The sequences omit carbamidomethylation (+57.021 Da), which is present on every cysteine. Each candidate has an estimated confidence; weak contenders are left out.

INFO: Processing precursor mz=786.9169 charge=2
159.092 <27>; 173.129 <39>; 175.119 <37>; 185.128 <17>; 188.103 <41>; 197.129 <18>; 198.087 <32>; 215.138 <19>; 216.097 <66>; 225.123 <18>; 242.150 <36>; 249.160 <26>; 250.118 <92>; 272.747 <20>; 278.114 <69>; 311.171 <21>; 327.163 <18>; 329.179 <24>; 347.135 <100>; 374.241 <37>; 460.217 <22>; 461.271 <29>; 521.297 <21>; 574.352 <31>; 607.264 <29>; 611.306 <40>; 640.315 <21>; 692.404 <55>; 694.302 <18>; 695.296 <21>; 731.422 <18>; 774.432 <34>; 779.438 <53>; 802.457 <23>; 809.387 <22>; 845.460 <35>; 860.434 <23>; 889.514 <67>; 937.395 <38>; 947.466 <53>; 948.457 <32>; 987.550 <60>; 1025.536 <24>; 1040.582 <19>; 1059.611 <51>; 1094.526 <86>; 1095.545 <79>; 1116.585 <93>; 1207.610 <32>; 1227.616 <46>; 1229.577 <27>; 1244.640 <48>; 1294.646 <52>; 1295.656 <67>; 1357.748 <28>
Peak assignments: 374.241: y3 +NLK; 461.271: y4 +S; 574.352: y5 +L; 802.457: y7 +DI; 987.550: y9 +AN; 1116.585: y10 +E; 1244.640: y11 +Q; 1357.748: y12 +L; 216.097: b2 +NT; 329.179: b3 +L; 1227.616: y11-NH3; 198.087: b2-H2O; 311.171: b3-H2O; 1095.545: b10-NH3; 188.103: a2
Candidate peptides: {"NTLQEANDILSNLK": "99%"}
Mass error: +2.4 ppm
Intensity explained: 31%
Backbone bonds with an ion: 8 of 13
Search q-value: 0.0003

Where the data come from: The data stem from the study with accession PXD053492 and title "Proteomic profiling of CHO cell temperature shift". Taxonomy: Cricetulus griseus. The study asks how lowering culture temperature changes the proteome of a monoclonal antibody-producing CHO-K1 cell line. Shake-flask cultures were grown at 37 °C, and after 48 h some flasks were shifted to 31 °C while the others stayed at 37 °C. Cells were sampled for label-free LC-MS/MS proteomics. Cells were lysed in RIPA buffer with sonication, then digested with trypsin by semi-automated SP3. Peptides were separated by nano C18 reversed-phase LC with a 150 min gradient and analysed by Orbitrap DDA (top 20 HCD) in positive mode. Sample details: strain: CHO-K1 (monoclonal antibody producing); material: cells; medium: SFM-II; treatment: 37 °C (no shift). Proteins were cut into peptides with trypsin. Acquired on Orbitrap Eclipse with HCD.